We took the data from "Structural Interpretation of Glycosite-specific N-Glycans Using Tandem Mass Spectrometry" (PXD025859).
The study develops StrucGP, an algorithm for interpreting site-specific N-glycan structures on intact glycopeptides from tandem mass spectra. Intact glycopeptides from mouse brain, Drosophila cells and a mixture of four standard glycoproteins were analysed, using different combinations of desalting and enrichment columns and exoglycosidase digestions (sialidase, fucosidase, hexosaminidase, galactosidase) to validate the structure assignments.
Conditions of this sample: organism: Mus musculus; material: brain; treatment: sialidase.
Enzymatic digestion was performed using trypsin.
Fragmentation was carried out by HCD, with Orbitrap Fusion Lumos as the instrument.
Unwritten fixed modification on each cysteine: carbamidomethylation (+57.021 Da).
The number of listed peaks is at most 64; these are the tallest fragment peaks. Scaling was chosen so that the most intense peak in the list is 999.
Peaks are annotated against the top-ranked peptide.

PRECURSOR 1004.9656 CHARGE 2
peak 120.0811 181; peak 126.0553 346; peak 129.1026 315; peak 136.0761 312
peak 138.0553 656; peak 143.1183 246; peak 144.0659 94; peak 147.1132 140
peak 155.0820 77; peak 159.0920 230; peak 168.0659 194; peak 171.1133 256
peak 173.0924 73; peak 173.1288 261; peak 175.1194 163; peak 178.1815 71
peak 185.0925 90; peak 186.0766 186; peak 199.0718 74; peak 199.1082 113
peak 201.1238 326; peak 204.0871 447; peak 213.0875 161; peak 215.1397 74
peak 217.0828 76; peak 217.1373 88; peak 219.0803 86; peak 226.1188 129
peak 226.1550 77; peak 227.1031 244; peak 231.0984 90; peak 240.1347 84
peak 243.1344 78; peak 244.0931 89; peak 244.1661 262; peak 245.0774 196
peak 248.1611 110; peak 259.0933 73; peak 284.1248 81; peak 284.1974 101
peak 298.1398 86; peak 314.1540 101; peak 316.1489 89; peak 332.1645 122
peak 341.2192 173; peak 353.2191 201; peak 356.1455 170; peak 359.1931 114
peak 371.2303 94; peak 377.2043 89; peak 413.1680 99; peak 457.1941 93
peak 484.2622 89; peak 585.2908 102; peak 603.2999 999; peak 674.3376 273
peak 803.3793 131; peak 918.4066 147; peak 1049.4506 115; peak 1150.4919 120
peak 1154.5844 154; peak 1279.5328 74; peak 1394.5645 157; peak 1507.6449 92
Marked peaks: y(1) = 147.1132, y(2) = 248.1611, y(3) = 377.2043, y(5) = 603.2999, y(6) = 674.3376, y(7) = 803.3793, y(8) = 918.4066, y(9) = 1049.4506, y(10) = 1150.4919, y(11) = 1279.5328, y(12) = 1394.5645, y(13) = 1507.6449, b(2) = 171.1133, b(3) = 284.1974, b(4) = 371.2303, y(1)-H2O = 129.1026, y(3)-H2O = 359.1931, y(5)-H2O = 585.2908, b(4)-H2O = 353.2191, b(5)-H2O = 484.2622, a(2) = 143.1183, EAP internal = 298.1398, ISM-H2O internal = 314.1540, ISM internal = 332.1645, PEE internal = 356.1455, N(+0.98)EAP internal = 413.1680, PEET internal = 457.1941
Ranking:
  AVISMLN(+0.98)ETMN(+0.98)EAPEETK: confident
Mods: deamidation on N7 and deamidation on N11
Explained intensity: 43%
Backbone bonds with an ion: 15 of 17
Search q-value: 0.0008
Observed mass: 2007.917 Da
Residues the ladder does not order: A1-V2, P14-E15